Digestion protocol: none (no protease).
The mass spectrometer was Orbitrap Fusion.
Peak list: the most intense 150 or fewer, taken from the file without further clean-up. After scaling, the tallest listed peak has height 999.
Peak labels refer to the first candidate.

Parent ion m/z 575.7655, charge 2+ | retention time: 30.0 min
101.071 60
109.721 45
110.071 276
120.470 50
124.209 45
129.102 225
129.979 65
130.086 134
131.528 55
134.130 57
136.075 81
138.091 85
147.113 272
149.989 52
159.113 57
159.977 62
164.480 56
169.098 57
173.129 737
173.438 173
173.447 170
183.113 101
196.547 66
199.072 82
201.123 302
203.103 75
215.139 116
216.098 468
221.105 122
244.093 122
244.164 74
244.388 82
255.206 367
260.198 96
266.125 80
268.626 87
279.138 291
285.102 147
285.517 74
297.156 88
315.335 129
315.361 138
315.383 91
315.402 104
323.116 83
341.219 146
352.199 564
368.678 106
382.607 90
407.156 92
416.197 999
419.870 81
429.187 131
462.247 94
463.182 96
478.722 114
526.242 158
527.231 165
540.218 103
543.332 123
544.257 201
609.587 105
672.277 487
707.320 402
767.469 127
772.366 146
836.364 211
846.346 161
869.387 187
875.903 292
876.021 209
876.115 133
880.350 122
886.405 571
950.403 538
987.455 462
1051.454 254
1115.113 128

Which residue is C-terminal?
Leucine or isoleucine, L/I.

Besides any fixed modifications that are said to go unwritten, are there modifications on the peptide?
Yes, as follows: oxidation on M8.

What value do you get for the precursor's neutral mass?
With 1.00728 as the proton mass, (m/z − 1.00728) × 2 = 1149.516 Da.

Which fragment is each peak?
279.138 is y2, 416.197 is y3, 544.257 is y4, 707.320 is y5, 836.364 is y6, 950.403 is y7, 1051.454 is y8, 201.123 is b2, 215.139 is y2-CH4SO, 352.199 is y3-CH4SO, 526.242 is y4-H2O, 527.231 is y4-NH3, 772.366 is y6-CH4SO, 886.405 is y7-CH4SO, 987.455 is y8-CH4SO, 183.113 is b2-H2O, 297.156 is b3-H2O, 173.129 is a2, 407.156 is int NEY, 429.187 is int YQH, 101.071 is immonium Q, 110.071 is immonium H, 136.075 is immonium Y

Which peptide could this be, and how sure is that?
#1 VTNEYQHM[Oxidation]L, 99%

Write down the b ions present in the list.
b2.

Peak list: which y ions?
y2, y3, y4, y5, y6, y7 and y8.

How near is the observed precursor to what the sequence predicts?
The computed m/z is 575.7635; the error is therefore +3.5 ppm.

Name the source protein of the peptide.
Armadillo repeat-containing X-linked protein 3 (ARMCX3, Q9UH62), residues 233 to 241.